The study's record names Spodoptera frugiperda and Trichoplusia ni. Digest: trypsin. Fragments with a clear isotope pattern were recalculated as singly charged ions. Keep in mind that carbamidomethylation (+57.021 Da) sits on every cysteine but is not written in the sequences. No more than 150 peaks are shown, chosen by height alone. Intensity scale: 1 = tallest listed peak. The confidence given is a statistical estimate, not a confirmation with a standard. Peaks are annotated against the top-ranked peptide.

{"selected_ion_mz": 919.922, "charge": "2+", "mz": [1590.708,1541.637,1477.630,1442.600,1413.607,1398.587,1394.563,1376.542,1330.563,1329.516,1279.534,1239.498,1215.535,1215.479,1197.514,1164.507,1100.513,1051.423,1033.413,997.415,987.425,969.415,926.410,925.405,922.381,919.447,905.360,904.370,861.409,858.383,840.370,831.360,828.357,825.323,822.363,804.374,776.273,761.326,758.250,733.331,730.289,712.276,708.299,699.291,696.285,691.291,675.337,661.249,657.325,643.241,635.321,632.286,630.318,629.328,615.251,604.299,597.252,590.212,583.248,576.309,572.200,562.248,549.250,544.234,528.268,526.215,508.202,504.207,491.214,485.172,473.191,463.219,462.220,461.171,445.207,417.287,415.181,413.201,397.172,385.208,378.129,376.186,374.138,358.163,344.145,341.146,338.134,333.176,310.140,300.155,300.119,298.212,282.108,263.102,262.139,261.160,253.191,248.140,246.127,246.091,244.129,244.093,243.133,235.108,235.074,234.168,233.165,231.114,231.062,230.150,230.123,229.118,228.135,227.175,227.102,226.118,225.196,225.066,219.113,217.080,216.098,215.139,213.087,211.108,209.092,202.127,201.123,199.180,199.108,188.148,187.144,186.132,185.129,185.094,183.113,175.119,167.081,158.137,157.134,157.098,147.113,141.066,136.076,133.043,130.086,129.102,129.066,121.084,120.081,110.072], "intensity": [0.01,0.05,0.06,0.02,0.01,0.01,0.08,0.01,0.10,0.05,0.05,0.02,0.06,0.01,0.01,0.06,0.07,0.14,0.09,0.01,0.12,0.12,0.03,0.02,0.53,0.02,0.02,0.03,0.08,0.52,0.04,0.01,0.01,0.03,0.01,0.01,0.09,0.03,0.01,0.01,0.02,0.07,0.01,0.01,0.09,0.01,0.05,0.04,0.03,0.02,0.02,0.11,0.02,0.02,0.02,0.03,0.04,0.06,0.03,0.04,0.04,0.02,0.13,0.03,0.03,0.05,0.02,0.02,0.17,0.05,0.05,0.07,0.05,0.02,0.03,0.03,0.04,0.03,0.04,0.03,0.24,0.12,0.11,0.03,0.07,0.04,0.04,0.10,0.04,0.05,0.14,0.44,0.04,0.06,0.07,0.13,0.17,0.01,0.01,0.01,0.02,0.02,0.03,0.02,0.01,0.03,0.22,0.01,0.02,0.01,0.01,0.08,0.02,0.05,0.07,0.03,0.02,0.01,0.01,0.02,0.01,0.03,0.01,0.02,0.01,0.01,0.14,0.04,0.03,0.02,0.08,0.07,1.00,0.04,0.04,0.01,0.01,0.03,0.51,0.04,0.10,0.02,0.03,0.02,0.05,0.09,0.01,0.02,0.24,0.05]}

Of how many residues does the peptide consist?
Length: 16 residues.

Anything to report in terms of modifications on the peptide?
Yes, namely oxidation on M11.

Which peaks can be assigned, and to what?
{"147.113": "y1 +K", "262.139": "y2 +D", "333.176": "y3 +A", "462.220": "y4 +E", "549.250": "y5 +S", "696.285": "y6 +M(ox)", "825.323": "y7 +E", "922.381": "y8 +P", "1051.423": "y9 +E", "526.215": "y9^2", "1164.507": "y10 +I", "1279.534": "y11 +D", "1394.563": "y12 +D", "1541.637": "y13 +F", "185.129": "b2 +AL", "298.212": "b3 +L", "675.337": "b6 +FDD", "129.102": "y1-H2O", "130.086": "y1-NH3", "244.129": "y2-H2O", "632.286": "y6-CH4SO", "761.326": "y7-CH4SO", "858.383": "y8-CH4SO", "904.370": "y8-H2O", "905.360": "y8-NH3", "987.425": "y9-CH4SO", "1033.413": "y9-H2O", "1100.513": "y10-CH4SO", "1215.535": "y11-CH4SO", "1330.563": "y12-CH4SO", "1376.542": "y12-H2O", "1477.630": "y13-CH4SO", "1590.708": "y14-CH4SO", "657.325": "b6-H2O", "157.134": "a2", "199.108": "internal-EP-CO", "199.180": "internal-LL-CO", "201.123": "internal-DI-CO", "209.092": "internal-EP-H2O", "215.139": "internal-IE-CO", "217.080": "internal-SE", "227.102": "internal-EP", "227.175": "internal-LL", "229.118": "internal-DI", "231.062": "internal-DD", "233.165": "internal-LF-CO", "235.074": "internal-M(ox)S", "235.108": "internal-FD-CO", "243.133": "internal-IE", "261.160": "internal-LF", "263.102": "internal-FD", "344.145": "internal-DDI", "358.163": "internal-DIE", "374.138": "internal-PEM(ox)", "376.186": "internal-LFD", "378.129": "internal-FDD", "461.171": "internal-PEM(ox)S", "491.214": "internal-LFDD", "590.212": "internal-PEM(ox)SE", "661.249": "internal-PEM(ox)SEA", "120.081": "imm(F)", "121.084": "imm(F) iso1", "158.137": "a2 iso1", "186.132": "b2 iso1", "202.127": "internal-DI-CO iso1", "230.123": "internal-DI iso1", "234.168": "internal-LF-CO iso1"}

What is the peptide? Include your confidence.
ALLFDDIEPEM(ox)SEADK
Match probability: 99%
Competing matches: none found

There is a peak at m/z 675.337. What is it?
Peak at m/z 675.337, assigned b6: the first 6 residues (ALLFDD), charge 1+.

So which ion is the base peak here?
The signal at m/z 185.129 corresponds to b2, namely the first 2 residues (AL), charge 1+.